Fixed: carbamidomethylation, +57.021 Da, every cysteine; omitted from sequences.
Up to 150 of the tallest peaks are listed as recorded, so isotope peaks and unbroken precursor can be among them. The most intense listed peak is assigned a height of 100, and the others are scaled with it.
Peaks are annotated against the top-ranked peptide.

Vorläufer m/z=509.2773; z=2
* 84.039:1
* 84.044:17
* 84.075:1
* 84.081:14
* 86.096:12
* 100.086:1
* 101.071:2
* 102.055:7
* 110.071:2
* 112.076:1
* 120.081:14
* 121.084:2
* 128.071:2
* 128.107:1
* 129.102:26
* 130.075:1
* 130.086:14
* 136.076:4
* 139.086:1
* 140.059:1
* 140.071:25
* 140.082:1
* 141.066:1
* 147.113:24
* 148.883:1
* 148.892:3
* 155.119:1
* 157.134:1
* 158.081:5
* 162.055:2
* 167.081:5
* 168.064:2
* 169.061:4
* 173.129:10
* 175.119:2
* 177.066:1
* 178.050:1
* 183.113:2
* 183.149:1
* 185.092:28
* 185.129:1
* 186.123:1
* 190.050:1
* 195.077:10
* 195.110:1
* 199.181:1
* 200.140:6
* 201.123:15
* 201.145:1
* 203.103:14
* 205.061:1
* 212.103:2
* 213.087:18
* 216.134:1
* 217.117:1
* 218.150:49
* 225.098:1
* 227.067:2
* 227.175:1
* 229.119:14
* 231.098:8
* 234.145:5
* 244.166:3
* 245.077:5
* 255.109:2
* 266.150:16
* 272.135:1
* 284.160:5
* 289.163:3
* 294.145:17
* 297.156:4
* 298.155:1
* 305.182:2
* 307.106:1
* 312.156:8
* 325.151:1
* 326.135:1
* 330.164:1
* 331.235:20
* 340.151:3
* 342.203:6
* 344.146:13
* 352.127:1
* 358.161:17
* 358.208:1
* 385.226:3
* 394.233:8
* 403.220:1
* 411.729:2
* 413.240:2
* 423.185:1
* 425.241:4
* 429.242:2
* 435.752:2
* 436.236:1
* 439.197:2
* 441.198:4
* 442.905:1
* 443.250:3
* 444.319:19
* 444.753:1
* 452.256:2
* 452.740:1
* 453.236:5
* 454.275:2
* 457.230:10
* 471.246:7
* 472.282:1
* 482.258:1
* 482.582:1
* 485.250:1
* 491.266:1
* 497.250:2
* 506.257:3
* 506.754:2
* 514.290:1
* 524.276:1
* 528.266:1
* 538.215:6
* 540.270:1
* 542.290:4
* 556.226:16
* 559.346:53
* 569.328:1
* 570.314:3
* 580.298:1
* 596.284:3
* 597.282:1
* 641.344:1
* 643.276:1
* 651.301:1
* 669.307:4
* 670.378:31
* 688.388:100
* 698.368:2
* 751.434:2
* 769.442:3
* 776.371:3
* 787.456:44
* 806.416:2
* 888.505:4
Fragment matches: 688.388 y6, 559.346 y5, 218.150 y2, 787.456 y7, 670.378 y6-H2O, 129.102 y1-H2O, 147.113 y1, 331.235 y3, 444.319 y4, 213.087 b2-H2O, 84.044 Imm-E-H2O, 358.161 internal EDL, 556.226 b5-H2O, 201.123 y2-NH3, 130.086 y1-NH3, 84.081 Imm-K-NH3, 203.103 a2, 229.119 internal VE, 344.146 internal VED, 86.096 Imm-L/I, 457.230 internal VEDL, 312.156 b3-H2O, 231.098 b2, 394.233 y7^2, 102.055 a1, 471.246 internal EDLI, 200.140 y2-H2O, 342.203 internal DLI, 245.077 internal ED, 441.198 b4-H2O, 888.505 y8, 669.307 b6-H2O, 385.226 y7-H2O^2, 340.151 internal EDL-H2O, 769.442 y7-H2O, 227.067 internal ED-H2O, 413.240 internal DLIA, 435.752 y8-H2O^2, 227.175 internal LI, 326.135 internal VED-H2O, 330.164 b3, 199.181 internal LI-CO, 185.129 internal IA, 157.134 internal IA-CO, 444.753 y8^2, 201.145 y2-H2O M+1
Peptide: ETVEDLIAK
Reliability: 99%
Alternative assignments: none found
PTMs: none; Calculated mass: 1016.5390 Da; Intensity explained: 69%; Cleavages seen: 8 of 8; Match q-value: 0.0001; From protein: Carotene epsilon-monooxygenase, chloroplastic (KIW84_062084, A0A9D5A5C6); Taxon: Pisum sativum

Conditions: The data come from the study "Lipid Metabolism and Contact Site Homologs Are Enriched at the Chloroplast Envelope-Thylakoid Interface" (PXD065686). The biological material was derived from Lathyrus oleraceus. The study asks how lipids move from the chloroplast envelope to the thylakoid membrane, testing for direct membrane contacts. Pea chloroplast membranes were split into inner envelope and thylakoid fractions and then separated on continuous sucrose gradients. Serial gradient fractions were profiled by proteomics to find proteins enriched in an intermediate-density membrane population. Sample conditions: material: chloroplast membrane fraction; extract: sucrose gradient membrane fraction, in-gel tryptic digest. Enzyme: trypsin. Which instrument? Orbitrap Eclipse.